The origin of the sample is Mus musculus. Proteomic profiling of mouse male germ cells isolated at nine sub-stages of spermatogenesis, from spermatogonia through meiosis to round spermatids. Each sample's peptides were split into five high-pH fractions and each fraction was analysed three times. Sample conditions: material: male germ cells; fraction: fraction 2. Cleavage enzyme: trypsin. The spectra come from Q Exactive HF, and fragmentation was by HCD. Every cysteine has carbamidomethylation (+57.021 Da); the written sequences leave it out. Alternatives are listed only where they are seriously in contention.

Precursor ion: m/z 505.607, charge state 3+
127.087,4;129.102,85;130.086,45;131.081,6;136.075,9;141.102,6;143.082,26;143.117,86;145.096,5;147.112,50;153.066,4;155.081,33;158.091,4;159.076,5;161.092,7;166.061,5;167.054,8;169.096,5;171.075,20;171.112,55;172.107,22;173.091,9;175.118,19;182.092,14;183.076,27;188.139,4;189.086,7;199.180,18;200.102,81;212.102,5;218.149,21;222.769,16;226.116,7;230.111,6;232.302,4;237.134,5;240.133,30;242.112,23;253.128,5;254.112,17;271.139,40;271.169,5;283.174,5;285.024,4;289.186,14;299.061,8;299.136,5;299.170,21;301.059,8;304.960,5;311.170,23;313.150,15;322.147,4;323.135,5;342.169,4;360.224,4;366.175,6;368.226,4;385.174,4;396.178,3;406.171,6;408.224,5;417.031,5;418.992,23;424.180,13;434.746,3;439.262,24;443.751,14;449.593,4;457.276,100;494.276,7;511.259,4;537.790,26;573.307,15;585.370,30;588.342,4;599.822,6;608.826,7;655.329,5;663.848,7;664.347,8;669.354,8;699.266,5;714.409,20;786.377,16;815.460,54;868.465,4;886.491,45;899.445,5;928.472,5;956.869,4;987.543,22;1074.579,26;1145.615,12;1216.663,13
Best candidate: VAQAASTATEKPAAAK
Confidence: 99%
Lower-ranked matches: none found
Theoretical neutral mass: 1513.8100 Da
Share of listed intensity explained: 73%
Bonds covered: 14 of 15
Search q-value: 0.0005
Source protein: Histone H1.1 (H1-1, P43275)
Measured neutral mass: 1513.799 Da
Specificity: one end was not made by the enzyme
Order not fixed by the main ion series: V1-A2
What each peak is:
129.102	y1-H2O+
130.086	y1-NH3+
131.081	int(AS-CO)
141.102	int(PA-CO)
143.082	int(AA)
143.117	a2+
145.096	y3++
147.112	y1+
155.081	int(TA-H2O)
159.076	int(AS)
161.092	int(ST-CO)
169.096	int(PA)
171.075	int(ST-H2O)
171.112	b2+
172.107	int(AQ-CO)
173.091	int(TA)
189.086	int(ST)
200.102	int(AQ)
212.102	int(AAS-H2O)
218.149	y2+
230.111	int(AAS)
240.133	int(PAA)
271.139	int(AQA)
289.186	y3+
299.170	b3+
311.170	int(PAAA)
360.224	y4+
368.226	int(KPAA)
434.746	y9-H2O++
443.751	y9++
457.276	y5+
494.276	y10++
537.790	y11++
573.307	y12++
585.370	y6+
599.822	y13-H2O++
608.826	y13++
663.848	y14-H2O++
664.347	y14-NH3++
714.409	y7+
815.460	y8+
886.491	y9+
987.543	y10+
1074.579	y11+
1145.615	y12+